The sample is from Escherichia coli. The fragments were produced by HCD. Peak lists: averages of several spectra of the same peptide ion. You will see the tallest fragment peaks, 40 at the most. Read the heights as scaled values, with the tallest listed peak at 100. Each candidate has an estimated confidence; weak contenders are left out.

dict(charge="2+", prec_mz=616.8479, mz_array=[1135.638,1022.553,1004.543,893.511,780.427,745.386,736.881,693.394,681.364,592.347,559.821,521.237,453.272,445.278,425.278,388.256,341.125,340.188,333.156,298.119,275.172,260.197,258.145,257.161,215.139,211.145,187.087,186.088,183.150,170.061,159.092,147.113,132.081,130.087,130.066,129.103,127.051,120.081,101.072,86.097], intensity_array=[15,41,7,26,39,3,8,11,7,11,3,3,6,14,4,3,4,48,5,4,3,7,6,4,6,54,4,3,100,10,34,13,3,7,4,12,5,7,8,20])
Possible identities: {"PLEISTFGQLK": "confident, 99%"}
Mods: none; Elemental formula: C57H93N13O17; Theoretical neutral mass: 1231.6812 Da
Assigned peaks: a2 183.150; b2 211.145; b3 340.188; y9 1022.553; y7 780.427; y8 893.511; Imm-L/I 86.097; y10 1135.638; y4 445.278; y1 147.113; y1-H2O 129.103; y6 693.394; y5 592.347; Imm-Q 101.072; y1-NH3 130.087; y9-H2O 1004.543; y2 260.197; Imm-F 120.081; b4 453.272; internal FGQ 333.156; a4 425.278; y3 388.256; internal GQ 186.088